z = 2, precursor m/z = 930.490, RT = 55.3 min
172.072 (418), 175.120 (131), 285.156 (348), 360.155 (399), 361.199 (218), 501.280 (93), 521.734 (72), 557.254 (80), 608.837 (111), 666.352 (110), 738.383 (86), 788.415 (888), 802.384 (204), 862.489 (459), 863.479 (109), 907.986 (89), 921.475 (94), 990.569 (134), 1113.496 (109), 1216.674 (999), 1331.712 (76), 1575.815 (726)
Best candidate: NGIPFDPEKPFVTSGVR
Assignment confidence: 90%
Lower-ranked matches: none
Chemical formula: C85H130N22O25
Monoisotopic mass: 1858.9577 Da
Intensity explained: 84%
Cleavages seen: 7 of 16
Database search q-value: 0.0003
Protein: Serine hydroxymethyltransferase (glyA, Q57DY5)
Organism: Brucella abortus
Marked peaks: b2 (172.072); y1 (175.120); b3 (285.156); int PFD (360.155); y5-H2O (501.280); y11++ (608.837); y12++ (666.352); y14++ (788.415); y8 (862.489); precursor-H2O++ (921.475); y9 (990.569); y11 (1216.674); y12 (1331.712); y14 (1575.815)

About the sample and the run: This sample is of Brucella abortus origin. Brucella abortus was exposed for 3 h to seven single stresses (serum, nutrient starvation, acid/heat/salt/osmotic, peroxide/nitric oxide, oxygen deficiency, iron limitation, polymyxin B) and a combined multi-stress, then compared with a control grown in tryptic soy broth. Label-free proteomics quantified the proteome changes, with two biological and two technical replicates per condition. Conditions of this sample: strain: 104-M; material: cells. The protease here was trypsin. Mass spectrometer: Q Exactive.